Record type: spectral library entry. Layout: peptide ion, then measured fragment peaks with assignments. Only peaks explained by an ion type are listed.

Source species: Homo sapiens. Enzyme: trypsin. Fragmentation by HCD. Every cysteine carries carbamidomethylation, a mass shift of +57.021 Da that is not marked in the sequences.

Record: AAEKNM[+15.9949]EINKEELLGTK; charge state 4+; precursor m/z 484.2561
<peaks>
(115.088,55) (a2)
(129.103,100) (y1-H2O)
(130.087,19) (y1-NH3)
(143.082,39) (b2)
(147.114,17) (y1)
(248.159,8) (y2)
(305.183,49) (y3)
(418.268,14) (y4)
(459.273,12) (y8^2)
(531.352,15) (y5)
(660.392,35) (y6)
(789.442,48) (y7)
(1031.583,10) (y9)
</peaks>
Match confidence: 99%

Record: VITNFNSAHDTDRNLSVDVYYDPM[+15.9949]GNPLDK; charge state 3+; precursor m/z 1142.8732
<peaks>
(147.113,10) (y1)
(185.165,42) (a2)
(213.160,23) (b2)
(216.098,10) (internal TN)
(262.140,15) (y2)
(326.172,11) (internal PLD)
(416.160,13) (internal PM[+15.9949]GN)
(472.277,47) (y4)
(575.321,8) (b5)
(643.342,11) (y6)
(793.372,9) (b14^2)
(823.431,53) (y8-CH4SO)
(849.915,9) (b15^2)
(884.426,11) (b16-H2O^2)
(887.431,100) (y8)
(893.429,14) (b16^2)
(933.958,9) (b17-H2O^2)
(938.462,8) (y9-CH4SO)
(942.964,8) (b17^2)
(991.966,14) (b18-NH3^2)
(1000.479,54) (b18^2)
(1002.458,14) (y9)
(1050.013,24) (b19^2)
(1072.156,8) (y28^3)
(1099.515,9) (b10)
(1101.522,12) (y10-CH4SO)
(1121.536,14) (p-CH4SO^3)
(1131.543,17) (b20^2)
(1137.199,9) (p-NH3^3)
(1213.074,8) (b21^2)
(1262.080,12) (b22-NH3^2)
(1264.587,11) (y11-CH4SO)
(1270.592,37) (b22^2)
(1328.584,14) (y11)
(1478.676,9) (y13-CH4SO)
</peaks>
Match confidence: 99%